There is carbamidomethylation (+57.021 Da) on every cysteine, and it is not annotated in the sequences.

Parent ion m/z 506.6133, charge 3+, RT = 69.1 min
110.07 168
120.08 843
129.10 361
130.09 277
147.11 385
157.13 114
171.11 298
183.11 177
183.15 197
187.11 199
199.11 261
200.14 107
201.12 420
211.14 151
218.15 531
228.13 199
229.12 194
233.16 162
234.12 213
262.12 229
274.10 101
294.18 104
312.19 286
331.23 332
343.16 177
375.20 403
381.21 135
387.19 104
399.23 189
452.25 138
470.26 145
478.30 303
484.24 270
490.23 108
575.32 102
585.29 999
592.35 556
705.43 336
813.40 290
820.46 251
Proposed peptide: TPLSADLDLNFLAK (0.98)
Mods: none; Precursor mass error: +2.9 ppm; Intensity explained: 92%; Backbone bonds with an ion: 12 of 13; Order not shown by the fragments: T1-P2
Peak labels: y1 +K (147.11); y2 +A (218.15); y3 +L (331.23); y4 +F (478.30); y5 +N (592.35); y6 +L (705.43); y7 +D (820.46); b2 +TP (199.11); b3 +L (312.19); b4 +S (399.23); b5 +A (470.26); b6 +D (585.29); b8 +LD (813.40); y1-18 (129.10); y1-17 (130.09); y2-18 (200.14); y2-17 (201.12); y5-17 (575.32); b3-18 (294.18); b4-18 (381.21); b5-18 (452.25); a2 (171.11); int. PL-28 (183.15); int. PL (211.14); int. LN (228.13); int. DL (229.12); int. NF-28 (234.12); int. NF (262.12); int. SAD (274.10); int. DLN (343.16); int. LNF (375.20); int. LSAD (387.19); int. PLSAD (484.24); int. DLNF (490.23); immonium F (120.08)

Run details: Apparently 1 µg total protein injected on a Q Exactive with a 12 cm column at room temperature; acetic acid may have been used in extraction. Protease used: trypsin. How were the ions fragmented? By HCD.